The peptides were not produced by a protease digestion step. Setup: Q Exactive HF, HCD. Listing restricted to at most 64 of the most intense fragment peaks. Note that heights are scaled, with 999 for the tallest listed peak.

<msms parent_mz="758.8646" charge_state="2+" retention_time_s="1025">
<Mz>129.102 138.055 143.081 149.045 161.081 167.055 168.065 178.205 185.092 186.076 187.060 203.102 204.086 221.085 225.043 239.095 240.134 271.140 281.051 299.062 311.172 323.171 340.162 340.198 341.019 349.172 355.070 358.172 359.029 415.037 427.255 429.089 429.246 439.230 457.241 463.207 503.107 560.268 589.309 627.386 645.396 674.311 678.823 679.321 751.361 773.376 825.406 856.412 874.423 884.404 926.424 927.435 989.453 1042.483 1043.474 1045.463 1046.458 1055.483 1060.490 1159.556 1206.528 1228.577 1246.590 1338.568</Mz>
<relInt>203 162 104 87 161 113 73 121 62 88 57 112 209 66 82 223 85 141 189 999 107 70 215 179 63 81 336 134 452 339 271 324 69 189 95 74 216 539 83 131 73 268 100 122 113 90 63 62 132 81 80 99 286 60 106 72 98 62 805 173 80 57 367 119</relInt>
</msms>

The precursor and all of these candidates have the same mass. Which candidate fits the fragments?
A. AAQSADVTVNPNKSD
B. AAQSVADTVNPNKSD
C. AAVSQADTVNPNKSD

The answer is B. Tally of matched b and y ions: 11 for A, 13 for B and 10 for C.

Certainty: 0.99
Explained peaks: y3 (349.172); y5 (560.268); y6 (674.311); y7 (773.376); y8 (874.423); y9 (989.453); y10 (1060.490); y11 (1159.556); y12 (1246.590); b2 (143.081); b3 (271.140); b4 (358.172); b5 (457.241); y8-H2O (856.412); y10-H2O (1042.483); y12-H2O (1228.577); y13-H2O++ (678.823); y13-NH3++ (679.321); b4-H2O (340.162); b5-H2O (439.230); b9-H2O (825.406); a5 (429.246); VNP internal (311.172); PNK internal (340.198)